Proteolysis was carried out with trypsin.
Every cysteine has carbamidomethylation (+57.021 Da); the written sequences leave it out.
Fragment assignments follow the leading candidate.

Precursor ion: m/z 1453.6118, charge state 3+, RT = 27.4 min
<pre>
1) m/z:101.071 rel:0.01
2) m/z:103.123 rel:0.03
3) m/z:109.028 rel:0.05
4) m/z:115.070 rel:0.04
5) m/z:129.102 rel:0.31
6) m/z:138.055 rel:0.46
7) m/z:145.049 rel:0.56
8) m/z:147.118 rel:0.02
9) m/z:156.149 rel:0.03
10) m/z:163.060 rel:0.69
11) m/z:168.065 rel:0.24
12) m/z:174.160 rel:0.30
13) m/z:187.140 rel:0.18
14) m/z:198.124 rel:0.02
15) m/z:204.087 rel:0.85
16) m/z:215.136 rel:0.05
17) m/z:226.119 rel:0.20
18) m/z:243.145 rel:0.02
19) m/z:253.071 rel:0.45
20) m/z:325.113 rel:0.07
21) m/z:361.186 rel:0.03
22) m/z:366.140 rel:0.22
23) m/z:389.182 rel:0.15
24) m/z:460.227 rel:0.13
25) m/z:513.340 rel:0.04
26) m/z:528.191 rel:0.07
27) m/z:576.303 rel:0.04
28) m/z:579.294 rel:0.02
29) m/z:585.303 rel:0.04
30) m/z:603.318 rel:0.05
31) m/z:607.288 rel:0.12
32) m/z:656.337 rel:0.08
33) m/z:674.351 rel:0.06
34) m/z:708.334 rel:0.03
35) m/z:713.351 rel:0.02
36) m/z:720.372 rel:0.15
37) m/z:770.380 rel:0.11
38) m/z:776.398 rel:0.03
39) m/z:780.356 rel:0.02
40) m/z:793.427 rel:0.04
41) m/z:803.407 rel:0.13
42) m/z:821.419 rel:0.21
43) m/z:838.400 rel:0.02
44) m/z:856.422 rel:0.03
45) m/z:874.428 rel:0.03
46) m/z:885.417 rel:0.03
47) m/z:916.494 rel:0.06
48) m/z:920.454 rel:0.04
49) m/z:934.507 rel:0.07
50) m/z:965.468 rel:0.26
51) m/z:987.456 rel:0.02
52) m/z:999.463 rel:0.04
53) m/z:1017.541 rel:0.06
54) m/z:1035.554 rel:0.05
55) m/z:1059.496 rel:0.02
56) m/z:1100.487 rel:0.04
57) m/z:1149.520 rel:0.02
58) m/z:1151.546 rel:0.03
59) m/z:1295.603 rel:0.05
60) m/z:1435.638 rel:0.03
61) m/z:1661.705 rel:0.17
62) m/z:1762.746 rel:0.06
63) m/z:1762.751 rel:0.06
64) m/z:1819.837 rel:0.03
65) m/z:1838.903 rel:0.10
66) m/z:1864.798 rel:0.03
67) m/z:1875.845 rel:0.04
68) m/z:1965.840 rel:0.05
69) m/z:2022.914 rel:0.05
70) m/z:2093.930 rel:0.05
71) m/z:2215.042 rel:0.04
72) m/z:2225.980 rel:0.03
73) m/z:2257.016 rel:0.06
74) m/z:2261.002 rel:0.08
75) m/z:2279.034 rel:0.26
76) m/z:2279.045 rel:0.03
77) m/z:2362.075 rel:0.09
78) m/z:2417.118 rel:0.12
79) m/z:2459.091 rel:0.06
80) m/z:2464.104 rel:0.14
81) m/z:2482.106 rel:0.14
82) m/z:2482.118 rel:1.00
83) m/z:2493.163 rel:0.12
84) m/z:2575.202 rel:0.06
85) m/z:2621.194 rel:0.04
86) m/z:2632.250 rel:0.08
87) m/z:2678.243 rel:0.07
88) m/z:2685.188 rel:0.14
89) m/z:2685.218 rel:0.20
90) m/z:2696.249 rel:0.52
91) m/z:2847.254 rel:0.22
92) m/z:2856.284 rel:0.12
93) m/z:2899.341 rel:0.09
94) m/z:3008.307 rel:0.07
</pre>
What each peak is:
ion	m/z
y5	576.303
y6 +H	713.351
y7 +G	770.380
y8 +D	885.417
y9 +N	999.463
y10 +T	1100.487
y14(2+)	780.356
y16 +FI	1819.837
y20	2279.045
b2 +TL	215.136
b5 +PQY	603.318
b6 +A	674.351
b7 +F	821.419
b8 +I	934.507
b9 +T	1035.554
y1-H2O	129.102
y20-CH4SO	2215.042
y20-H2O	2261.002
b5-H2O	585.303
b6-H2O	656.337
b7-H2O	803.407
b8-H2O	916.494
b9-H2O	1017.541
a2	187.140
a7	793.427
ox HexNAc fragment	138.055
ox HexNAc-2H2O	168.065
ox HexNAc	204.087
ox HexHexNAc	366.140
ox Hex2HexNAc	528.191
Y0	2493.163
Y1	2696.249
Y2	2899.341
internal-PQY	389.182
internal-PQYAF	607.288
internal-PQYAFI	720.372
imm(Q)	101.071
Putative peptide: TLPQYAFITPN[Glycan:HexNAc2Hex9]M[Oxidation]TNDGHDSNIK selected as M+1
Assignment confidence: 90%
PTMs: an N-glycan of composition HexNAc2Hex9 on N11 and oxidation on M12
Share of listed intensity explained: 42%
Bond coverage: 12 of 21
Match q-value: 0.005
Neutral mass: 4357.814 Da (M+1 peak)